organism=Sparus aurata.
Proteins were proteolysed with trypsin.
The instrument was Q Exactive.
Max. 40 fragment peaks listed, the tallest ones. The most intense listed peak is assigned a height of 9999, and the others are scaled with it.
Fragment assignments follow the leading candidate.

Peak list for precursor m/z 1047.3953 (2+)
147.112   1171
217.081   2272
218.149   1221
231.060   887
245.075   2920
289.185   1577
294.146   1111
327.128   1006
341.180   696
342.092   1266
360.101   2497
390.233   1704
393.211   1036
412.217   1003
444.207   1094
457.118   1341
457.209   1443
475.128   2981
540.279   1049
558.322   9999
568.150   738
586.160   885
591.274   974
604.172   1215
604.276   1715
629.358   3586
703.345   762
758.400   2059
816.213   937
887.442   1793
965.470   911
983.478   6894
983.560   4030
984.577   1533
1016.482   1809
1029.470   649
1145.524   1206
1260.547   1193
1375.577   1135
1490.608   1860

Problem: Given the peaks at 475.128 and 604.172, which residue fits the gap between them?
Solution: The gap comes to 129.044. The residue that fits is glutamate (E), residue mass 129.043.

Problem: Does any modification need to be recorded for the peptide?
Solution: No.

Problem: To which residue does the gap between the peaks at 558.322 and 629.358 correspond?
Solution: Taking the difference yields 71.036, in agreement with alanine (A), residue mass 71.037.

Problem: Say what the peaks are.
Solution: 147.112 -> y1 | 218.149 -> y2 | 289.185 -> y3 | 390.233 -> y4 | 558.322 -> y6 | 629.358 -> y7 | 758.400 -> y8 | 887.442 -> y9 | 1016.482 -> y10 | 1145.524 -> y11 | 1260.547 -> y12 | 1375.577 -> y13 | 1490.608 -> y14 | 245.075 -> b2 | 360.101 -> b3 | 475.128 -> b4 | 604.172 -> b5 | 342.092 -> b3-H2O | 457.118 -> b4-H2O | 586.160 -> b5-H2O | 816.213 -> b7-H2O | 217.081 -> a2 | 231.060 -> internal DD | 341.180 -> internal APAT | 412.217 -> internal PATAA

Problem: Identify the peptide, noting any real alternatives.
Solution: DEDDEDDDEEEEAPATAAK
Match confidence: high, 99%
Next best: none in contention

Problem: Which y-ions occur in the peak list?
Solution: y1, y2, y3, y4, y6, y7, y8, y9, y10, y11, y12, y13 and y14.

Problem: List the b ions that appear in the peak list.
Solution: b2, b3, b4 and b5.